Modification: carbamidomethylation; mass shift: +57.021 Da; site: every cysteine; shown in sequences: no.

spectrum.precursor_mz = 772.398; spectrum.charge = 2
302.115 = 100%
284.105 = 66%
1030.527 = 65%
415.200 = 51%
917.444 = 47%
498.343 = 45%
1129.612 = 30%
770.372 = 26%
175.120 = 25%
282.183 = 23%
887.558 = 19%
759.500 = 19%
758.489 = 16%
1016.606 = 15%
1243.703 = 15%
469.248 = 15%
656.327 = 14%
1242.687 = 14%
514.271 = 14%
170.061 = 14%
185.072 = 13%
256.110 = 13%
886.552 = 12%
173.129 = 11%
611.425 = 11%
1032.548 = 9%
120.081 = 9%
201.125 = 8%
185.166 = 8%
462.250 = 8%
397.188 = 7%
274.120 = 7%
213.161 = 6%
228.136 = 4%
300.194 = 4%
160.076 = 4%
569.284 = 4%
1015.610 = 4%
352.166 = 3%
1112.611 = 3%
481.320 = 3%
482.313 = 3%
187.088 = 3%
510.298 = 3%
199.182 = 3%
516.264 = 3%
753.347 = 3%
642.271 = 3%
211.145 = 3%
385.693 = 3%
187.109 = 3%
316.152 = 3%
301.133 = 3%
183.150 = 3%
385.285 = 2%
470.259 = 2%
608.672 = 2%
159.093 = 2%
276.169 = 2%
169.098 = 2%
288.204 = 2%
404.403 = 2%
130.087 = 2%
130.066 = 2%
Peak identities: 175.12 -> y1 +R, 276.17 -> y2 +T, 462.25 -> y3 +W, 656.33 -> y5 +GH, 770.37 -> y6 +N, 385.69 -> y6^2, 917.44 -> y7 +F, 1030.53 -> y8 +L, 1242.69 -> y10 +LV, 302.12 -> b2 +WN(+0.98), 415.20 -> b3 +L, 514.27 -> b4 +V, 753.35 -> y6-NH3, 284.11 -> b2-H2O, 397.19 -> b3-H2O, 274.12 -> a2, 185.17 -> internal LV-CO, 213.16 -> internal LV, 120.08 -> immonium F, 159.09 -> immonium W
Proposed peptide: WN(+0.98)LVLFNGHWTR - near certain, 99%
Modifications: deamidation on N2
Elemental formula: C74H102N20O17
Theoretical neutral mass: 1542.7732 Da
Cleavages seen: 9 of 11
Precursor neutral mass: 1542.781 Da

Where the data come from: Source species: Homo sapiens. The proteins underwent trypsin digestion. These are HCD spectra.